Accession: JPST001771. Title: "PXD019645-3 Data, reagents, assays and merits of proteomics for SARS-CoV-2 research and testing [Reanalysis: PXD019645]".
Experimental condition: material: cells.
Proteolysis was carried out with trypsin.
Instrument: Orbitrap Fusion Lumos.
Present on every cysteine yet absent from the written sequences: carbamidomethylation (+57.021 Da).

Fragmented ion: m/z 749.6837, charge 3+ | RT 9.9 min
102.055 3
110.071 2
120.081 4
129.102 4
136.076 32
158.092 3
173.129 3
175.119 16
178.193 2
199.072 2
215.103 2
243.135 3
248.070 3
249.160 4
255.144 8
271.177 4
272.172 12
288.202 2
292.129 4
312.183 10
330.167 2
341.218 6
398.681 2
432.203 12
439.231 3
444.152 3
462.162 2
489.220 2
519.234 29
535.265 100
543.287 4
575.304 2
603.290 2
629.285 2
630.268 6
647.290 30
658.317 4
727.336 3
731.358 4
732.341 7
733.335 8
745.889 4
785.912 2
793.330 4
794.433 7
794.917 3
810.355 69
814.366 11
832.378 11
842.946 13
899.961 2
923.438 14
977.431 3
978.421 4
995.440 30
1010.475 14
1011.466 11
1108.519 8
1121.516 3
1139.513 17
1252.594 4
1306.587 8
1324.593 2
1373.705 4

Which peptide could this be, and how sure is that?
1. KNSNVDSSYLESLYQSCPR | 0.99

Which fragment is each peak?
{"175.119": "y1", "272.172": "y2", "432.203": "y3", "519.234": "y4", "647.290": "y5", "810.355": "y6", "923.438": "y7", "1010.475": "y8", "1139.513": "y9", "1252.594": "y10", "543.287": "b5", "658.317": "b6", "832.378": "b8", "995.440": "b9", "1108.519": "b10", "1324.593": "b12", "158.092": "y1-17", "255.144": "y2-17", "629.285": "y5-18", "630.268": "y5-17", "793.330": "y6-17", "1121.516": "y9-18", "727.336": "b7-18", "814.366": "b8-18", "977.431": "b9-18", "978.421": "b9-17", "489.220": "b9-18^2", "1306.587": "b12-18", "215.103": "internal-VD", "243.135": "internal-LE", "248.070": "internal-SC", "292.129": "internal-YQ", "330.167": "internal-LES", "102.055": "E immonium", "136.076": "Y immonium"}

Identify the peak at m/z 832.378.
m/z 832.378 is assigned as b8, that is, the first 8 residues (KNSNVDSS), charge 1+.

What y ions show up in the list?
y1, y2, y3, y4, y5, y6, y7, y8, y9 and y10.

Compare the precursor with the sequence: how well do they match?
Expected m/z 749.6831; deviation +0.8 ppm.